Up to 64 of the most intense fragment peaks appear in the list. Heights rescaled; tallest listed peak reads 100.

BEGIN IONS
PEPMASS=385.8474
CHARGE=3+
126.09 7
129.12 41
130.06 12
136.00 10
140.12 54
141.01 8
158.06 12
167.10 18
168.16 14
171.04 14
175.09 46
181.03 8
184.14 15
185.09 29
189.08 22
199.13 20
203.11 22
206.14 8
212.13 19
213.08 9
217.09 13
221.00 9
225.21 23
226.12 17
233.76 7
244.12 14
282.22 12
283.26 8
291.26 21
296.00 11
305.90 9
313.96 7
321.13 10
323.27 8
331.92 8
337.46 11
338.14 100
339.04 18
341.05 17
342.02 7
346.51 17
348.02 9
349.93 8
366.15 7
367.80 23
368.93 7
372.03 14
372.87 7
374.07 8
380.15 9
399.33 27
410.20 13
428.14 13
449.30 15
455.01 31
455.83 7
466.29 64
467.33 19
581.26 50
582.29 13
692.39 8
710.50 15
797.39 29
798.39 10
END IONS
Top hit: S[Phospho]K[Acetyl]QDEVTVK - 0.40; alternatively [Acetyl]-S[Phospho]KQDEVTVK - 0.30; alternatively other - 0.30
Fragment ions (best match): 129.12 is y1-H2O, 140.12 is a1, 233.76 is b3++, 291.26 is b4++, 321.13 is b2-NH3, 338.14 is b2, 380.15 is precursor-H2O+++, 466.29 is b3, 467.33 is b3 13C, 581.26 is b4, 582.29 is b4 13C, 710.50 is b5

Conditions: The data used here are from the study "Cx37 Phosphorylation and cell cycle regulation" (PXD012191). Source species: Mus musculus. The sample: strain: iRin37-WT (rat insulinoma cell line); material: cells, immunoprecipitated Cx37 gel band; genotype: doxycycline-inducible wild type Cx37; time: 24 h doxycycline induction; extract: Cx37 immunoprecipitation, in-gel trypsin digest. Spectrometer: Orbitrap Fusion Lumos. The fragment scans are low resolution (about ±0.5 m/z).